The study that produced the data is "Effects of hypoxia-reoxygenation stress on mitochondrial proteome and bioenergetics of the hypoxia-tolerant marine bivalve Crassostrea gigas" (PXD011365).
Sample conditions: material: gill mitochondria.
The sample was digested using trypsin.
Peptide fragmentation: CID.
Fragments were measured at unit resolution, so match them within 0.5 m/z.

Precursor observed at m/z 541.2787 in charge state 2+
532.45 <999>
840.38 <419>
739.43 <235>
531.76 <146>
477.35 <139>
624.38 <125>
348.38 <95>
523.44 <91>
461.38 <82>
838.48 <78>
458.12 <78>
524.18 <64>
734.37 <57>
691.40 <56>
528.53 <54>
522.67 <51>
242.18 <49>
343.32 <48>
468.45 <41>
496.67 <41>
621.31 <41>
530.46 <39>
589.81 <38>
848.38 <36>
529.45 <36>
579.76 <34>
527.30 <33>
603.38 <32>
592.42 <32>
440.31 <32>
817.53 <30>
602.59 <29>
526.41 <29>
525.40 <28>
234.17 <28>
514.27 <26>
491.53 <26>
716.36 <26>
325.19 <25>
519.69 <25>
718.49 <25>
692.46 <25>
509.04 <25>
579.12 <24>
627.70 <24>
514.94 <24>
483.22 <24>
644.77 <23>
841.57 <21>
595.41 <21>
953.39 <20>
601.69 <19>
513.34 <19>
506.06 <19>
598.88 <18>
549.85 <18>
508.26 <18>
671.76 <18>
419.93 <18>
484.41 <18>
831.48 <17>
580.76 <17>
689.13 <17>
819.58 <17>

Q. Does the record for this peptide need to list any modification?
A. No reportable modification.

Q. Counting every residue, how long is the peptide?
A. Residue count: 10.

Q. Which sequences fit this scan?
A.
1) AGLTDYLNSK (very high, 99%)

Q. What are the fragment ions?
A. 234.17: y2 | 242.18: b3 | 325.19: b4-H2O | 343.32: b4 | 348.38: y3 | 440.31: b5-H2O | 458.12: b5 | 461.38: y4 | 477.35: y8(2+) | 532.45: parent-H2O(2+) | 603.38: b6-H2O | 621.31: b6 | 624.38: y5 | 716.36: b7-H2O | 734.37: b7 | 739.43: y6 | 840.38: y7 | 841.57: y7+i | 848.38: b8 | 953.39: y8

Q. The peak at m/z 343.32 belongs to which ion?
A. The peak at m/z 343.32 is b4: the first 4 residues (AGLT), charge 1+.

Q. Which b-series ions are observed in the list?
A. b3, b4, b5, b6, b7 and b8.

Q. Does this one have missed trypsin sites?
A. No missed cleavages.